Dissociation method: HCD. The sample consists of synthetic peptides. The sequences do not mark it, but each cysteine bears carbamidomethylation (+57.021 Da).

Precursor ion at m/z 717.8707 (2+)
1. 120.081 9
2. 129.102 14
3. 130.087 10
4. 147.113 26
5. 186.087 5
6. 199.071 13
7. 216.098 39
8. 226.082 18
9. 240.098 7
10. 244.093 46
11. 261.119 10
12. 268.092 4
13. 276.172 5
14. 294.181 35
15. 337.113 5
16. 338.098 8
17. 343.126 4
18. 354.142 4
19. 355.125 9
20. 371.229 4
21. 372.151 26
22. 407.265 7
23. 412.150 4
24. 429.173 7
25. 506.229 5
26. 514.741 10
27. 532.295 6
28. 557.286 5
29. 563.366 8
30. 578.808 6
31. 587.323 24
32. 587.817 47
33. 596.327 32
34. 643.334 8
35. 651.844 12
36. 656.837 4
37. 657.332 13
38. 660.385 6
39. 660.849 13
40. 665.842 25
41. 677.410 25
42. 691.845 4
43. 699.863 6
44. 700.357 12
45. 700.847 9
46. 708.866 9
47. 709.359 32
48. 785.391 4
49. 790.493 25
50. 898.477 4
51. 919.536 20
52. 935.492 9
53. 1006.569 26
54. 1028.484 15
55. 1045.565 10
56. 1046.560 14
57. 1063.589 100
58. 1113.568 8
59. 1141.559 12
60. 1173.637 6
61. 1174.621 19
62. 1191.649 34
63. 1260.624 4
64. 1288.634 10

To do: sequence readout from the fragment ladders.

Precursor at m/z 717.8707 and 2+, hence neutral mass 1433.727 Da.

Series: y; read from: C-terminus; start: water plus a proton (19.018):
y1 147.113: +128.095 = K
y2 294.181: +147.068 = F
y3 407.265: +113.084 = L/I
y4 563.366: +156.101 = R
y5 677.410: +114.044 = N
y6 790.493: +113.083 = L/I
y7 919.536: +129.043 = E
y8 1006.569: +87.033 = S
y9 1063.589: +57.020 = G
y10 1191.649: +128.060 = Q
Step from the last y ion to MH+: 243.09 = maybe D + Q, or E + N, or G + W; order not shown

b ladder, read from the N-terminal end, beginning with a proton (1.007):
b2 244.093: +243.086 = maybe D + Q, or E + N, or G + W; order not shown
b3 372.151: +128.058 = Q
b4 429.173: +57.022 = G
b(n) 1028.484: +599.311 = unidentified residues
b(n) 1141.559: +113.075 = L/I
b(n) 1288.634: +147.075 = F
Interval from the last b ion to the full peptide (MH+ less H2O): 128.09 = K

What the steps support is <243.086>QGSELNRLFK; they leave the rest open. Mass does not tell L from I, so L stands for either.

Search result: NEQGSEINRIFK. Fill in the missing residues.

Gap 243.086 -> NE (243.086)
The peptide's calculated mass is 1433.726 Da.

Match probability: 99%
Fragment assignments: imm. F = 120.081, y1-H2O = 129.102, y1-NH3 = 130.087, y1 = 147.113, internal QG = 186.087, a2 = 216.098, b2-H2O = 226.082, b2 = 244.093, y2-H2O = 276.172, y2 = 294.181, b3-H2O = 354.142, b3-NH3 = 355.125, b3 = 372.151, y3 = 407.265, b4-NH3 = 412.150, b4 = 429.173, b9-NH3++ = 506.229, b9++ = 514.741, y9++ = 532.295, y4 = 563.366, y10-H2O++ = 587.323, y10-NH3++ = 587.817, y10++ = 596.327, y11-H2O++ = 651.844, y5-NH3 = 660.385, y11++ = 660.849, y5 = 677.410, parent-H2O++ = 708.866, parent-NH3++ = 709.359, y6 = 790.493, y7 = 919.536, y8 = 1006.569, b9 = 1028.484, y9-NH3 = 1046.560, y9 = 1063.589, a10 = 1113.568, b10 = 1141.559, y10-H2O = 1173.637, y10-NH3 = 1174.621, y10 = 1191.649, b11 = 1288.634